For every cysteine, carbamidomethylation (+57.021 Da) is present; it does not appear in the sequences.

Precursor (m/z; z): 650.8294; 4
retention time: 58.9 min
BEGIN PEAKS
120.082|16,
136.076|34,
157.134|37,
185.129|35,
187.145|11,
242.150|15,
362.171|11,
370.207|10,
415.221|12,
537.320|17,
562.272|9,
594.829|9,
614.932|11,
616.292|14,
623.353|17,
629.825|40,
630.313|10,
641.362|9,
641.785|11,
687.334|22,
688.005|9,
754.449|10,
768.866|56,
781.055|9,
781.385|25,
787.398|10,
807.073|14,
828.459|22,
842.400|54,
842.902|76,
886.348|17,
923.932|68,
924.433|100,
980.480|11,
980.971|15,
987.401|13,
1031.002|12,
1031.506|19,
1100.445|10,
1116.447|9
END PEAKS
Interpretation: AGLQGLTIYFYNSNRDFQHVEK (confidence 99%)
Mods: none; Chemical formula: C118H174N32O35; Calculated monoisotopic mass: 2599.2819 Da; Error: +2.5 ppm; Matched intensity: 61%; Source protein: Signal-transducing adaptor protein 2 (STAP2, Q9UGK3); Location: 41-62; Organism: Homo sapiens
Identified fragments: immonium F = 120.082 | immonium Y = 136.076 | b3 = 242.150 | b4 = 370.207 | y14^3 = 616.292 | b7-H2O = 623.353 | y10^2 = 630.313 | b7 = 641.362 | y11^2 = 687.334 | b8 = 754.449 | y12^2 = 768.866 | y13^2 = 842.400 | y13^2+i = 842.902 | y14^2 = 923.932 | y14^2+i = 924.433 | y15^2 = 980.480 | y16^2 = 1031.002 | y16^2+i = 1031.506

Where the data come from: The material is from Homo sapiens. Which fragmentation method? HCD.